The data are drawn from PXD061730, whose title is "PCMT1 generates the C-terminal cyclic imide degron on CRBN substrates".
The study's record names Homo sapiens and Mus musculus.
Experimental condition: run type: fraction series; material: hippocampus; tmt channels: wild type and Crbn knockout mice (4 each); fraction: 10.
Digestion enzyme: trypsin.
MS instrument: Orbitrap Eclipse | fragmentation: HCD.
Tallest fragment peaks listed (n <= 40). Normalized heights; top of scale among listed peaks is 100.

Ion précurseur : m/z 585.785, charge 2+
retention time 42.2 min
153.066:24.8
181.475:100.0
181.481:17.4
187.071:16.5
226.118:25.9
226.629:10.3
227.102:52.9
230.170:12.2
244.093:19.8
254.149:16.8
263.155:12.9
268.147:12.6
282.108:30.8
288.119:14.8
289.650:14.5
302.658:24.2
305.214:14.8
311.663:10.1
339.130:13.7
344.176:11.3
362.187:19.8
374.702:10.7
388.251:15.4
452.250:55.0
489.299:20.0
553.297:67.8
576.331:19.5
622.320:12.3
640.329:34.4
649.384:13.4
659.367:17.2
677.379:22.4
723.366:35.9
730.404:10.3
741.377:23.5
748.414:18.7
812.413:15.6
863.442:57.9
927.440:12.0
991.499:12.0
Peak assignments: 452.250 is b1 +[TMTpro]-M[Oxidation], 553.297 is b2 +T, 640.329 is b3 +S, 741.377 is b4 +T, 812.413 is b5 +A, 927.440 is b6 +D, 226.118 is y2-H2O, 227.102 is y2-NH3, 489.299 is b2-CH4SO, 576.331 is b3-CH4SO, 622.320 is b3-H2O, 677.379 is b4-CH4SO, 723.366 is b4-H2O, 748.414 is b5-CH4SO, 863.442 is b6-CH4SO, 991.499 is b7-CH4SO, 288.119 is internal TAD, 305.214 is whole tag
Plausible peptides: {"[TMTpro]-M[Oxidation]TSTADQP": 0.99}
Chemical formula: C41[13C]7H80N10[15N]2O19S; Matched intensity: 54%; Bonds covered: 6 of 7; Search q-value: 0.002; From protein: Neurabin-1 (Ppp1r9a, H3BJD6); Position in protein: 1285-1292; Taxon: Mus musculus